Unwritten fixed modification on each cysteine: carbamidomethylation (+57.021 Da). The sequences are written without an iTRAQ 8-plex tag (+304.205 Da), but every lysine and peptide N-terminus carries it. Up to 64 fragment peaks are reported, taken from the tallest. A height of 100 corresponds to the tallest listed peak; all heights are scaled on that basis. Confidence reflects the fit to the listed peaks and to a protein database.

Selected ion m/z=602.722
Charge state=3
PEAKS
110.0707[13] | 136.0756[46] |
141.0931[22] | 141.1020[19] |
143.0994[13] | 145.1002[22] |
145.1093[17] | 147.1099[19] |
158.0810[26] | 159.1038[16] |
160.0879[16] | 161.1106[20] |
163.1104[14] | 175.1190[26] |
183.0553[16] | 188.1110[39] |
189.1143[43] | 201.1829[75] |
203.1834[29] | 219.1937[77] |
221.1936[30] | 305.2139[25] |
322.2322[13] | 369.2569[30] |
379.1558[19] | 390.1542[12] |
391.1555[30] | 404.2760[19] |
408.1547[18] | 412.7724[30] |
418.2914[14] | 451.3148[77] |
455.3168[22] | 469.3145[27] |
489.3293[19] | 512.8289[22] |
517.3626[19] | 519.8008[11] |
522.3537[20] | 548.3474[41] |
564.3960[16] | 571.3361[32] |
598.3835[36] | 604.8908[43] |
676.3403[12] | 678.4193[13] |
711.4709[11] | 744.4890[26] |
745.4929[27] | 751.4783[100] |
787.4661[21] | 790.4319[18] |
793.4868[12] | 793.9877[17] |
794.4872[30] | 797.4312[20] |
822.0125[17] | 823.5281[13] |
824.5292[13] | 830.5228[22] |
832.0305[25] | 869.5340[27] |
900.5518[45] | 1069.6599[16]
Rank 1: KSISALFK (99%)
Modifications: only the fixed ones; Molecular formula: C63[13C]21H144N19[15N]3O20; Calculated monoisotopic mass: 1805.1543 Da; Precursor neutral mass: 1805.144 Da
Ion assignments: 451.3148 y1, 604.8908 b6²⁺, 548.3474 b5²⁺, 598.3835 y2, 369.2569 b1²⁺, 412.7724 b2²⁺, 869.5340 y5, 469.3145 b3²⁺, 305.2139 cleaved tag, 512.8289 b4²⁺, 1069.6599 y7, 824.5292 b2, 678.4193 b7²⁺, 711.4709 y3

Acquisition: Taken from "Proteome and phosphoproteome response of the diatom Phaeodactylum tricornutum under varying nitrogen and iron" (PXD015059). Sample origin: Phaeodactylum tricornutum. Sample conditions: material: cells; fraction: fraction 4. Source instrument: LTQ Orbitrap Velos.